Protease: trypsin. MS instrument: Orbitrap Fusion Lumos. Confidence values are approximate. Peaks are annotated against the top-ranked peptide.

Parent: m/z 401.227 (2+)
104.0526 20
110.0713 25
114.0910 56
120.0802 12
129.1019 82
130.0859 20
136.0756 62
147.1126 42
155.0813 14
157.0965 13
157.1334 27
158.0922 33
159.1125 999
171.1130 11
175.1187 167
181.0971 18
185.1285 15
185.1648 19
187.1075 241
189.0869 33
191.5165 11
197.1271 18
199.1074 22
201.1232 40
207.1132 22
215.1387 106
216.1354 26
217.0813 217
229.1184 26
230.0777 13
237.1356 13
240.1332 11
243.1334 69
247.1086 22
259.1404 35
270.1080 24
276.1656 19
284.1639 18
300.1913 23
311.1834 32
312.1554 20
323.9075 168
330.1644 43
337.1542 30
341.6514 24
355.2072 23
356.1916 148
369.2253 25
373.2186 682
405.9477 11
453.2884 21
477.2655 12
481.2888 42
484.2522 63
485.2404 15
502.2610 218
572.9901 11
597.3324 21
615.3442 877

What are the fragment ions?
{"158.0922": "y1-NH3", "159.1125": "a2", "171.1130": "internal-PT-CO", "175.1187": "y1", "181.0971": "internal-PT-H2O", "187.1075": "b2", "199.1074": "internal-PT", "215.1387": "internal-LE-CO", "243.1334": "internal-LE", "259.1404": "y2-NH3", "276.1656": "y2", "300.1913": "b3", "355.2072": "y3-H2O", "356.1916": "y3-NH3", "373.2186": "y3", "484.2522": "y4-H2O", "502.2610": "y4", "597.3324": "y5-H2O", "615.3442": "y5"}

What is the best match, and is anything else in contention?
SVLEPTR (prob. 0.99)

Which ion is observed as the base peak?
The peak at m/z 159.1125 is a2: the first 2 residues (SV), charge 1+, minus CO.

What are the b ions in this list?
b2 and b3.

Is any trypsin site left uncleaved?
It has none.

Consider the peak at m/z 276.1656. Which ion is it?
The peak at m/z 276.1656 is assigned to y2, which represents the last 2 residues (TR), charge 1+.